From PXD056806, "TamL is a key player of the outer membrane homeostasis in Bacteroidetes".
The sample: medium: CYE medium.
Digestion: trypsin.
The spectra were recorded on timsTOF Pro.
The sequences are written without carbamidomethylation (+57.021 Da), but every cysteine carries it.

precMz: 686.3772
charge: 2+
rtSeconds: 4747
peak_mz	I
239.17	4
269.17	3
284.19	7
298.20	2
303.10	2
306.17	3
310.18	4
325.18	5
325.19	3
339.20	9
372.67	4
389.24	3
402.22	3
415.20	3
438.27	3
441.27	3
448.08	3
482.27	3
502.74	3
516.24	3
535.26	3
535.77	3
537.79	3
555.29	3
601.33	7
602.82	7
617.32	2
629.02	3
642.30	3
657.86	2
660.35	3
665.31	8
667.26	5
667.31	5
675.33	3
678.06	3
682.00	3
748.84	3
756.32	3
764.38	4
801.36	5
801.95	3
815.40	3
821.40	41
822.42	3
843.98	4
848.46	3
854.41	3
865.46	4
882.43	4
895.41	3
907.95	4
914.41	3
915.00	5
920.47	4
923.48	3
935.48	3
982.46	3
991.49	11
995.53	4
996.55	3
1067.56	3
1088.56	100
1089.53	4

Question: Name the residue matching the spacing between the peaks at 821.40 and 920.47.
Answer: Gap 99.07: valine (V), residue mass 99.07.

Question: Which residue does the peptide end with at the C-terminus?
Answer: Arginine, i.e. R.

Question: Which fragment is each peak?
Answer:
1088.56,y10
821.40,y7
991.49,y9
665.31,y5
284.19,b3
601.33,y11 2+
920.47,y8
764.38,y6
535.77,y10-H2O 2+
325.19,int. PAVG
402.22,y3-NH3

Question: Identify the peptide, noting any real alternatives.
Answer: VALPAVGVMDMLR
Estimated probability: 99%

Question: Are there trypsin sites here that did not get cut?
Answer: It has none.